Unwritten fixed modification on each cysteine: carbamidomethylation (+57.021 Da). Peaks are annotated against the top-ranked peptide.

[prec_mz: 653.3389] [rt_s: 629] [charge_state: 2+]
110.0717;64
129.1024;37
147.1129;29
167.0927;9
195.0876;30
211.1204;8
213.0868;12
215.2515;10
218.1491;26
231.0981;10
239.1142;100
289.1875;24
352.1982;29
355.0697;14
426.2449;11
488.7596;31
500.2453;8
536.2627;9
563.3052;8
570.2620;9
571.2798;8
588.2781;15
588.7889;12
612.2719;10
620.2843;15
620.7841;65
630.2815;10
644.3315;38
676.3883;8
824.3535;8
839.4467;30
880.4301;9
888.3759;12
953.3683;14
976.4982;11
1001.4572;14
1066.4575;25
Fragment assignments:
- 147.1129: y1 +K
- 218.1491: y2 +A
- 289.1875: y3 +A
- 426.2449: y4 +H
- 563.3052: y5 +H
- 676.3883: y6 +L
- 839.4467: y7 +Y
- 976.4982: y8 +H
- 488.7596: y8^2
- 231.0981: b2 +ET
- 630.2815: b5 +VHY
- 880.4301: b7 +LH
- 129.1024: y1-H2O
- 213.0868: b2-H2O
- 612.2719: b5-H2O
- 500.2453: b8-H2O^2
- 571.2798: b10-H2O^2
- 644.3315: parent-H2O^2
- 110.0717: Imm-H
Sequence: ETVHYLHHAAK
Estimated confidence: confident
Modified residues: none; Calculated monoisotopic mass: 1304.6626 Da; Bond coverage: 9 of 10; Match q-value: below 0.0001; Protein match: Adenylosuccinate synthetase (100116750, A0A7M7G2D9); Location: 234-244; Residues whose order the peaks leave open: E1-T2

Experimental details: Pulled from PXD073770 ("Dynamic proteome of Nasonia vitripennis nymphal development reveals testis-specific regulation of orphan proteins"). The sample material stems from Nasonia vitripennis. Enzyme: trypsin. Tandem mass spectra were obtained on Q Exactive HF.